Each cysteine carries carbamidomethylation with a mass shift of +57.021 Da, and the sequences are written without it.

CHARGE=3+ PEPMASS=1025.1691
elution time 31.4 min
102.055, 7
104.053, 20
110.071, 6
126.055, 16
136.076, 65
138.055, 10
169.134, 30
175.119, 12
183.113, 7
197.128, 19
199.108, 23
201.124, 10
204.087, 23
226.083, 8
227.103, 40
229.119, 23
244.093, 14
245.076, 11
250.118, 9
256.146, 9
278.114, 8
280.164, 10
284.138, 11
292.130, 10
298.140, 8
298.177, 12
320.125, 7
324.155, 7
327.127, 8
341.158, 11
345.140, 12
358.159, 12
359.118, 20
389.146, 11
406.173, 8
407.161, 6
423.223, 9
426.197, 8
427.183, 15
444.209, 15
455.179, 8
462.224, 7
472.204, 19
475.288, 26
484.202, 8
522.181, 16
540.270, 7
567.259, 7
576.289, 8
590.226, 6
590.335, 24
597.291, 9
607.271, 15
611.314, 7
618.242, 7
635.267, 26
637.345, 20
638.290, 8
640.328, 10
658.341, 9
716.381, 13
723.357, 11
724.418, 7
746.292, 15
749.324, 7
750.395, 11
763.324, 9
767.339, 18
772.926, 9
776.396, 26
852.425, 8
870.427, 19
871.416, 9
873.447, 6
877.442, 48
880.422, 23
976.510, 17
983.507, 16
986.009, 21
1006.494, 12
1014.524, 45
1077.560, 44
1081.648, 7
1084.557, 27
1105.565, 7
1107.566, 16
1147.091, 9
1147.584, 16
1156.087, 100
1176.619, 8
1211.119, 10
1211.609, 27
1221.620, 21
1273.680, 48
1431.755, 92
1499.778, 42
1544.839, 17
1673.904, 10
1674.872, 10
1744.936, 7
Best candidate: LDENYQPWGPEAELPLHTLFFNTWR
Confidence: 0.99
PTMs: none
Chemical formula: C145H201N35O40
Calculated mass: 3072.4770 Da
Precursor error: +2.8 ppm
Explained intensity: 58%
Cleavages seen: 18 of 24
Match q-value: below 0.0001
Precursor neutral mass: 3072.485 Da
Residues the ladder does not order: L1-D2, P10-E11, A12-E13, P15-L16, N22-W24
Assigned peaks:
102.055  Imm-E
110.071  Imm-H
136.076  Imm-Y
175.119  y1+
199.108  internal PE-CO
201.124  a2+
226.083  internal EN-H2O
227.103  internal PE
229.119  b2+
244.093  internal EN
245.076  internal DE
250.118  internal NY-CO
256.146  internal PW-CO
278.114  internal NY
284.138  internal PW
292.130  internal YQ
298.140  internal PEA
358.159  b3+
359.118  internal DEN
406.173  internal NYQ
427.183  internal PEAE
444.209  a4+
455.179  b4-NH3+
472.204  b4+
522.181  internal DENY
540.270  internal PEAEL
567.259  internal PWGPE
576.289  y4+
607.271  a5+
611.314  y9++
618.242  b5-NH3+
635.267  b5+
638.290  internal PWGPEA
716.381  y11++
723.357  y5+
746.292  b6-NH3+
763.324  b6+
772.926  y12++
852.425  y6-H2O+
870.427  y6+
983.507  y7+
986.009  y16++
1014.524  y17++
1084.557  y8+
1107.566  y18++
1147.091  y19-H2O++
1147.584  y19-NH3++
1156.087  y19++
1211.119  y20-H2O++
1211.609  y20-NH3++
1221.620  y9+
1431.755  y11+
1544.839  y12+
1744.936  y14+
Likely co-fragmented peptide: SSSTVTLGCLVSSYMPEPVTVTWNSGALK/3 at m/z 1024.50, with b5+ 462.224, y5+ 475.288, b10+ 1006.494, b11+ 1105.565

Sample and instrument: Cleavage enzyme: trypsin. Instrument | Orbitrap Exploris 480.